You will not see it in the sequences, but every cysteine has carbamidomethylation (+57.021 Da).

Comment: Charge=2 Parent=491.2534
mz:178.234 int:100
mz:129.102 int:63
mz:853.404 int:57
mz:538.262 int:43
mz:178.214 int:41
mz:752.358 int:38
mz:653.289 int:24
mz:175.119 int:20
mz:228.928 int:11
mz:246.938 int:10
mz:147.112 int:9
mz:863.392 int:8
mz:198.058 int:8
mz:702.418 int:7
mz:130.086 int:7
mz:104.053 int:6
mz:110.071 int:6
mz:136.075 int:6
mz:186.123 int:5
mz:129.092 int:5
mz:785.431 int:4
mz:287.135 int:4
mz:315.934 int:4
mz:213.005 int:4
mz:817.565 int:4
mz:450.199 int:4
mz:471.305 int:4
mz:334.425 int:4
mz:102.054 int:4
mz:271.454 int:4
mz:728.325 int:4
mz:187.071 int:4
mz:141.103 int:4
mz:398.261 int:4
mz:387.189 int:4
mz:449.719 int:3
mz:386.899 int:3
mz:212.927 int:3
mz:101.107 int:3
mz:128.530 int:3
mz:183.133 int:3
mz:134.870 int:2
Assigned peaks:
175.12,y1
538.26,y4
653.29,y5
752.36,y6
853.40,y7
287.14,y2-17
450.20,y3-17
101.11,a1
387.19,internal TVDA
102.05,immonium E
136.08,immonium Y
Proposed sequence: KTVDAYER
Conf.: near certain, 99%
Elemental formula: C42H68N12O15 | Monoisotopic mass: 980.4927 Da | Precursor error: -0.5 ppm | Explained intensity: 37% | Bonds covered: 5 of 7 | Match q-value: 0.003 | Measured neutral mass: 980.492 Da | Residues the ladder does not order: A5-E7

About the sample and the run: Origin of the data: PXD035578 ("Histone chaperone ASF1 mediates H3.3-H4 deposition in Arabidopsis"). The specimen is from Arabidopsis thaliana. The study asks whether the Arabidopsis histone chaperone ASF1 works with the HIRA (H3.3) or CAF-1 (H3.1) deposition pathway. Immunoprecipitation-mass spectrometry of tagged ASF1A and ASF1B from inflorescences identified interacting proteins, alongside genetic, chromatin and transcriptomic analyses of asf1 mutants. Sample conditions: strain: Col-0; method: IP-MS, 140 min gradient, Orbitrap. Protease: trypsin. Ion dissociation was performed by HCD.